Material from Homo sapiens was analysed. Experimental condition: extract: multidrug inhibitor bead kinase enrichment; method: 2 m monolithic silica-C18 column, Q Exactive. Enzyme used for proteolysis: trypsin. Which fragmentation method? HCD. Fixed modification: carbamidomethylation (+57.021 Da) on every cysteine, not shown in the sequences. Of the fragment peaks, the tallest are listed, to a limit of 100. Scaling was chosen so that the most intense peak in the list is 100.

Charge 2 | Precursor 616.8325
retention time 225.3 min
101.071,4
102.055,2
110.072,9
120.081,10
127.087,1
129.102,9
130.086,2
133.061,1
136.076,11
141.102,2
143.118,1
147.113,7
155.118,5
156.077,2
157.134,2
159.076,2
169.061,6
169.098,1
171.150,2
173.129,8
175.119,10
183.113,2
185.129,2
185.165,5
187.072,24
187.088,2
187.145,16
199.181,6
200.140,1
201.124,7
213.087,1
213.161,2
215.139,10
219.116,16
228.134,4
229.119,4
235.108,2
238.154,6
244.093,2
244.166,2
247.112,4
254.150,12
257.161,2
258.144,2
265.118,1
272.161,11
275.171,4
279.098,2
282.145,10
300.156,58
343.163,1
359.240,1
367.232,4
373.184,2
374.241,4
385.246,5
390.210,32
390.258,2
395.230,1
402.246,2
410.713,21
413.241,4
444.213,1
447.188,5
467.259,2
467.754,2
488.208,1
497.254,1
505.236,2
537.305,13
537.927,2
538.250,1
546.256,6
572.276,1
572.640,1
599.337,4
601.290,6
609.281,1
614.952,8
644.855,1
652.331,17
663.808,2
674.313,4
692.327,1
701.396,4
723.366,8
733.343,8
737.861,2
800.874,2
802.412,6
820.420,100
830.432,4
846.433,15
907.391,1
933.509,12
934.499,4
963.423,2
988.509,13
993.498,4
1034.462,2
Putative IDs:
* EGIIPAN[Deamidated]YVQK 0.99
Modified residues: deamidation on N7
Chemical formula: C56H89N13O18
Monoisotopic mass: 1231.6449 Da
Precursor mass error: +4.5 ppm
Protein match: Tyrosine-protein kinase CSK (CSK, P41240)
Location: 57-67
Measured neutral mass: 1231.650 Da
Stretches of unproven order: E1-G2
Fragment matches:
imm. Q: 101.071
a1: 102.055
y1-18: 129.102
y1-17: 130.086
imm. Y: 136.076
int PA-28: 141.102
y1: 147.113
a2: 159.076
b2-18: 169.061
int PA: 169.098
b2: 187.072
int VQ-28: 200.140
int VQ: 228.134
y2-18: 257.161
y2-17: 258.144
a3: 272.161
y2: 275.171
int N[Deamidated]Y: 279.098
b3-18: 282.145
b3: 300.156
y3: 374.241
a4: 385.246
b4-18: 395.230
y7(2+): 410.713
b4: 413.241
int PAN[Deamidated]Y: 447.188
y8(2+): 467.259
y4: 537.305
int PAN[Deamidated]YV: 546.256
y5: 652.331
int PAN[Deamidated]YVQ: 674.313
y6: 723.366
y7: 820.420
y8: 933.509